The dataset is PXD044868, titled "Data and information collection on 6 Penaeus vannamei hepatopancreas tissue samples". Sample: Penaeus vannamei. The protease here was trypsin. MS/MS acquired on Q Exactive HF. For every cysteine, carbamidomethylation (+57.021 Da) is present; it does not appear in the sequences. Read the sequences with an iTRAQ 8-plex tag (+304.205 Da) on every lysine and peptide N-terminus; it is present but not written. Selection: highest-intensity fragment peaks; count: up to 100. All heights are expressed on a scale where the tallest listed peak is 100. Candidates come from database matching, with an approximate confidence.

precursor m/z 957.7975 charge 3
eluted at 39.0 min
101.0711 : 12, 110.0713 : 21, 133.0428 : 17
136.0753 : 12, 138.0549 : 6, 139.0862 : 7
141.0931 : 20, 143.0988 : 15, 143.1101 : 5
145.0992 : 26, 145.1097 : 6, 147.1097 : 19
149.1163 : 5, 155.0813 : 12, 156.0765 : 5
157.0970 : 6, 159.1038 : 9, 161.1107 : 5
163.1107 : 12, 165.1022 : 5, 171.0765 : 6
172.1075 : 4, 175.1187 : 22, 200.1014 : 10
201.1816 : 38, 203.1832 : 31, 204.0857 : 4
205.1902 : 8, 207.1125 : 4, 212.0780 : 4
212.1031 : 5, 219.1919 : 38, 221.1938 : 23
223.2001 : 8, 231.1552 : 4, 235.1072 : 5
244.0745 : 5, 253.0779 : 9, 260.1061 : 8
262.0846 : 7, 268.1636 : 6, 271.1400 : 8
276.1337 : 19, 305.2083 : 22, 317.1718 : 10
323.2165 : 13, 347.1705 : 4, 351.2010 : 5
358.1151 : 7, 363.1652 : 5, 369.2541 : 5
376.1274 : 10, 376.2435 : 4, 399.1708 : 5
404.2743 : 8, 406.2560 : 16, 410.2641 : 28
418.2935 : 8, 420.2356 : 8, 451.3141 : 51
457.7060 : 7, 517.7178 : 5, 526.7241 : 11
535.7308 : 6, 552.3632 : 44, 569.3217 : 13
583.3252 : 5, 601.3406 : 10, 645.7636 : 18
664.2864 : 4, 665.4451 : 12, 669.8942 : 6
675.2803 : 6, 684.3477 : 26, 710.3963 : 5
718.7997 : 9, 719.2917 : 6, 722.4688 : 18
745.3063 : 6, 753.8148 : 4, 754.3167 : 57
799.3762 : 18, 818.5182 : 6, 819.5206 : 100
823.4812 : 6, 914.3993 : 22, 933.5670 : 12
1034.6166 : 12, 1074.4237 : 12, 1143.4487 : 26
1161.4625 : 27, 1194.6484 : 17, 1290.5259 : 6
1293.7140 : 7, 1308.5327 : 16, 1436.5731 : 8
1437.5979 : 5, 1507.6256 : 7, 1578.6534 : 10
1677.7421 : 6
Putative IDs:
1) TYDN(+0.98)DCSFQAAVCTNPGLTK	almost certain
Formula: C108[13C]14H191N31[15N]2O42S2; Bonds covered: 19 of 19; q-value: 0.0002; From protein: Kazal-type proteinase inhibitor (Q673H2); Organism: Penaeus vannamei; Neutral mass: 2870.371 Da; Residues whose order the peaks leave open: none
Peak annotations:
| m/z | ion |
|---|---|
| 101.0711 | Imm-Q |
| 133.0428 | Imm-C(cam) |
| 136.0753 | Imm-Y |
| 155.0813 | int. PG |
| 172.1075 | int. QA-CO |
| 200.1014 | int. QA |
| 207.1125 | int. SF-CO |
| 212.1031 | int. NP |
| 235.1072 | int. SF |
| 244.0745 | int. CT-H2O |
| 260.1061 | int. VC |
| 262.0846 | int. CT |
| 268.1636 | int. PGL |
| 271.1400 | int. QAA |
| 276.1337 | int. FQ |
| 347.1705 | int. FQA |
| 358.1151 | int. CTN-H2O |
| 363.1652 | int. SFQ |
| 376.1274 | int. CTN |
| 406.2560 | b1 |
| 410.2641 | y5^2 |
| 451.3141 | y1 |
| 552.3632 | y2 |
| 569.3217 | b2 |
| 665.4451 | y3 |
| 684.3477 | b3 |
| 722.4688 | y4 |
| 799.3762 | b4 |
| 819.5206 | y5 |
| 914.3993 | b5 |
| 933.5670 | y6 |
| 1034.6166 | y7 |
| 1074.4237 | b6 |
| 1143.4487 | b7-H2O |
| 1161.4625 | b7 |
| 1194.6484 | y8 |
| 1290.5259 | b8-H2O |
| 1293.7140 | y9 |
| 1308.5327 | b8 |
| 1436.5731 | b9 |
| 1507.6256 | b10 |
| 1578.6534 | b11 |
| 1677.7421 | b12 |